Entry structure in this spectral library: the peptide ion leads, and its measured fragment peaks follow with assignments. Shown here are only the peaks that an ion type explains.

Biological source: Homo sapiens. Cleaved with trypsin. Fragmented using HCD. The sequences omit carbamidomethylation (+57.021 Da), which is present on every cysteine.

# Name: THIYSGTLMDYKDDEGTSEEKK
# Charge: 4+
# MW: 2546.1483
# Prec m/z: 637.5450
# Peak m/z | Relative | assignment
239.114 | 100 | b(2)
275.206 | 27 | y(2)
352.197 | 74 | b(3)
360.157 | 24 | int LMD
602.292 | 20 | b(5)
620.324 | 50 | y(5)
633.296 | 27 | y(11)++
641.303 | 26 | b(6)-H2O
659.312 | 34 | b(6)
714.824 | 58 | y(12)++
742.352 | 71 | b(7)-H2O
760.364 | 89 | b(7)
763.351 | 12 | b(13)++
772.342 | 78 | y(13)++
778.390 | 33 | y(7)
828.856 | 35 | y(14)-H2O++
837.857 | 87 | y(14)++
873.441 | 32 | b(8)
885.891 | 11 | y(15)-NH3++
889.427 | 11 | y(8)-H2O
894.400 | 23 | y(15)++
1016.956 | 21 | y(18)++
1137.482 | 40 | y(10)
How sure: 99%

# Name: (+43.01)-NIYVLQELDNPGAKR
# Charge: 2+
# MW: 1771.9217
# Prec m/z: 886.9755
# Peak m/z | Relative | assignment
130.062 | 3 | a(1)
136.076 | 14 | Imm-Y
158.057 | 57 | b(1)
175.120 | 18 | y(1)
200.140 | 6 | int AK
226.120 | 6 | int PGA
235.145 | 8 | int YV-CO
242.151 | 5 | int LQ
243.146 | 20 | a(2)
249.161 | 3 | int IY-CO
258.110 | 3 | int QE
263.140 | 6 | int YV
271.141 | 100 | b(2)
277.156 | 6 | int IY
303.215 | 3 | y(2)
354.215 | 3 | int PGAK
371.194 | 3 | int LQE
376.225 | 4 | int IYV
406.211 | 5 | a(3)
417.179 | 5 | b(3)-NH3
434.206 | 53 | b(3)
511.301 | 6 | y(5)-NH3
528.328 | 19 | y(5)
533.275 | 14 | b(4)
625.344 | 6 | y(6)-NH3
642.372 | 41 | y(6)
757.401 | 10 | y(7)
870.486 | 13 | y(8)
999.528 | 16 | y(9)
1110.564 | 7 | y(10)-NH3
1127.588 | 15 | y(10)
1240.672 | 21 | y(11)
1339.740 | 9 | y(12)
1502.805 | 3 | y(13)
1503.808 | 4 | y(13) 13C
How sure: 99%